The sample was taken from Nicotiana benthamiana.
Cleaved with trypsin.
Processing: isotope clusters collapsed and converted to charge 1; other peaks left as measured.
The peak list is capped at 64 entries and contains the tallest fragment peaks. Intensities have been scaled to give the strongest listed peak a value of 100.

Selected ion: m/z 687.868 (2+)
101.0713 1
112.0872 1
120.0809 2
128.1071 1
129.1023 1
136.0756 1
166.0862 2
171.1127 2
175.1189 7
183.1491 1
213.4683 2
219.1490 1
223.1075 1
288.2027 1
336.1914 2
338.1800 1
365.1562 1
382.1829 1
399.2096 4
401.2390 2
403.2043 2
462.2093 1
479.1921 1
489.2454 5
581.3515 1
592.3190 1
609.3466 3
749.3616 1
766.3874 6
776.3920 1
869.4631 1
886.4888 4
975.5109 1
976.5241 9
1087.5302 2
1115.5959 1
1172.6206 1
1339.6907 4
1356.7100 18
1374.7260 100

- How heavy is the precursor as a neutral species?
  (m/z − 1.00728) × 2 = 1373.721 Da.

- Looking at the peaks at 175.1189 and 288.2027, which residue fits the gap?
  A residue mass of 113.0841, that of leucine or isoleucine (L/I), matches the observed gap of 113.0838.

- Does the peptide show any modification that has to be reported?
  Yes, report dioxidation on W8.

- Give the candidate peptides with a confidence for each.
  * QNRPIPYW[Dioxidation]IR	90%

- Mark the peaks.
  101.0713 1 a1
112.0872 1 Imm-R-NH3
120.0809 2 none
128.1071 1 none
129.1023 1 none
136.0756 1 Imm-Y
166.0862 2 none
171.1127 2 none
175.1189 7 y1
183.1491 1 none
213.4683 2 none
219.1490 1 none
223.1075 1 none
288.2027 1 y2
336.1914 2 none
338.1800 1 none
365.1562 1 none
382.1829 1 b3-NH3
399.2096 4 b3
401.2390 2 none
403.2043 2 none
462.2093 1 none
479.1921 1 PYW[Dioxidation] internal
489.2454 5 y3-NH3
581.3515 1 a5
592.3190 1 b5-NH3
609.3466 3 b5
749.3616 1 y5-NH3
766.3874 6 y5
776.3920 1 none
869.4631 1 b7
886.4888 4 none
975.5109 1 none
976.5241 9 y7
1087.5302 2 b8
1115.5959 1 y8-NH3
1172.6206 1 none
1339.6907 4 none
1356.7100 18 none
1374.7260 100 precursor

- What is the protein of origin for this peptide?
  60S ribosomal protein L39-3 (LOC104244315, A0A1U7Y1K3, Nicotiana sylvestris), residues 19 to 28; the same sequence is also encoded elsewhere (other genes: 1).

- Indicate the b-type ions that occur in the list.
  b3, b5, b7 and b8.

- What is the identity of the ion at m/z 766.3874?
  The identity of the m/z 766.3874 peak is y5: the last 5 residues (PYWIR), charge 1+.